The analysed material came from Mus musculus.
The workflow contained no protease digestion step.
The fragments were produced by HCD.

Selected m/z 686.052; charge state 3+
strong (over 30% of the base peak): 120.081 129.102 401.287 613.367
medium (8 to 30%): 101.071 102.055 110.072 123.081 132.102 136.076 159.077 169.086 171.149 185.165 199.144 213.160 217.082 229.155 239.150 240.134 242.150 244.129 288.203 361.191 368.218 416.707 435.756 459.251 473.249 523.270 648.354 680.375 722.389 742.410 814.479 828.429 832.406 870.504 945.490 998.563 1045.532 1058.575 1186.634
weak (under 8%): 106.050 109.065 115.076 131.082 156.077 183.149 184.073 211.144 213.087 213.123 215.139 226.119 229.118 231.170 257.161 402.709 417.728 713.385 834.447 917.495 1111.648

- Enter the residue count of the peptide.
  Residue count: 17.

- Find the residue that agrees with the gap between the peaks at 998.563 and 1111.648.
  Difference 113.085, in line with leucine or isoleucine (L/I) (residue mass 113.084).

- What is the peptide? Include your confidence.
  ASFQRNQLLQKEPDLRL
Posterior probability: 99%

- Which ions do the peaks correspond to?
  * 401.287 = y3
* 613.367 = y5
* 120.081 = imm. F
* 722.389 = b12²⁺
* 742.410 = y6
* 870.504 = y7
* 1058.575 = b9
* 828.429 = b14²⁺
* 945.490 = b8
* 416.707 = b7²⁺
* 101.071 = imm. Q
* 998.563 = y8
* 288.203 = y2
* 102.055 = imm. E
* 680.375 = precursor-NH3³⁺
* 1186.634 = b10
* 832.406 = b7
* 242.150 = internal QL
* 473.249 = b8²⁺
* 159.077 = b2
* 435.756 = y7²⁺
* 132.102 = y1
* 229.118 = internal DL
* 131.082 = a2
* 257.161 = internal QK
* 213.087 = internal PD
* 1111.648 = y9
* 713.385 = b12-H2O²⁺
* 917.495 = a8

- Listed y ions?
  y1, y2, y3, y5, y6, y7, y8 and y9.

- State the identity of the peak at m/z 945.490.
  m/z 945.490 corresponds to b8, i.e. the first 8 residues (ASFQRNQL), charge 1+.